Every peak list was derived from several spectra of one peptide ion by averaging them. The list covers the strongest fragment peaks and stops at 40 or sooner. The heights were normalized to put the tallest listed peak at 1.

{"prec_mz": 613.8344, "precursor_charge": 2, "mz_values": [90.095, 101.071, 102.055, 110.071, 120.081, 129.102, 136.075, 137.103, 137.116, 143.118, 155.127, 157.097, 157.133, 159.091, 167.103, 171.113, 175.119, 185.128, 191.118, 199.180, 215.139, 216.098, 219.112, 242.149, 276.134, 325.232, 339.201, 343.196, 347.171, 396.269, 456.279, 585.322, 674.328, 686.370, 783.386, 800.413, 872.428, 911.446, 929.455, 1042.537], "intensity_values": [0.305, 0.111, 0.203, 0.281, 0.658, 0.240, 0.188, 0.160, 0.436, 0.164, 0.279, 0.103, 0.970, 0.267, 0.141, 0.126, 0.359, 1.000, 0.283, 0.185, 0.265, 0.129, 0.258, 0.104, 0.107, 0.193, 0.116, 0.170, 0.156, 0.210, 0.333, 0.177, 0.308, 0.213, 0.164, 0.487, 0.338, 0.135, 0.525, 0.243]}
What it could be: {"ALLENTELSAR(+10.01)": "high, 99%"}
Mods: a heavy SILAC label on R11
Chemical formula: C45[13C]6H89N11[15N]4O19
Theoretical neutral mass: 1225.6542 Da
Cleavages seen: 8 of 10
Taxon: Escherichia coli
Order taken from the database: A1-L2, S9-A10
Peak assignments:
b2 185.13
a2 157.13
y8 929.46
y7 800.41
y4 456.28
b10 1042.54
y6 686.37
imm(E) 102.06
y5 585.32
y3 343.20
y7-NH3 783.39
y8-H2O 911.45

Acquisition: The origin of the sample is Escherichia coli. Peptide fragmentation: HCD.